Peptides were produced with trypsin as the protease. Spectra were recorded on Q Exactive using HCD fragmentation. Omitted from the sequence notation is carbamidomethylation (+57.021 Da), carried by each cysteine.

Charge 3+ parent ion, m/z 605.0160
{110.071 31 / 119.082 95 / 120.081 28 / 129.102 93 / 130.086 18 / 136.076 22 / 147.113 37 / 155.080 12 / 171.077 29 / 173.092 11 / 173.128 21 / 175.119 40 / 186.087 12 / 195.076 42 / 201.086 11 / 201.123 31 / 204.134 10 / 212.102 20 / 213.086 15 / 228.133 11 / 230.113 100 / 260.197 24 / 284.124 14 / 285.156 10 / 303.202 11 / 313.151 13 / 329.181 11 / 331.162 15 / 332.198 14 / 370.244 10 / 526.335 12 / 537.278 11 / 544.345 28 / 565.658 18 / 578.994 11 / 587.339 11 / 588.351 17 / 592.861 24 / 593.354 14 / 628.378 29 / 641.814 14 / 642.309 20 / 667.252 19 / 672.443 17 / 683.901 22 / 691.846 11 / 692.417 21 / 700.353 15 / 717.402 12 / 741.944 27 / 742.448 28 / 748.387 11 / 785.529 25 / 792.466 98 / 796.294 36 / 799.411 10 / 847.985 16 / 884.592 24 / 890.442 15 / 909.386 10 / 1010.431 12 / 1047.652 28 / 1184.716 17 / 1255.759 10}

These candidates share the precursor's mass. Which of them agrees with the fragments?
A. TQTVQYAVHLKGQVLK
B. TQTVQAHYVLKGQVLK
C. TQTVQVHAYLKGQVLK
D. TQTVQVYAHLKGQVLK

Result: B, TQTVQAHYVLKGQVLK.

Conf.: 99%
Peak assignments:
ion	m/z
immonium H	110.071
y1-H2O	129.102
y1-NH3	130.086
immonium Y	136.076
y1	147.113
int(TV-CO)	173.128
int(GQ)	186.087
int(TV)	201.123
b2-H2O	212.102
b2-NH3	213.086
int(VQ)	228.133
b2	230.113
y2	260.197
int(GQV)	285.156
b3-H2O	313.151
int(QTV)	329.181
b3	331.162
y5	544.345
y10++	592.861
y11++	628.378
y6	672.443
y12-NH3++	683.901
y12++	692.417
y13++	741.944
y13++ 13C	742.448
y7	785.529
y14++	792.466
y15-NH3++	847.985
y8	884.592
y9	1047.652
y10	1184.716
y11	1255.759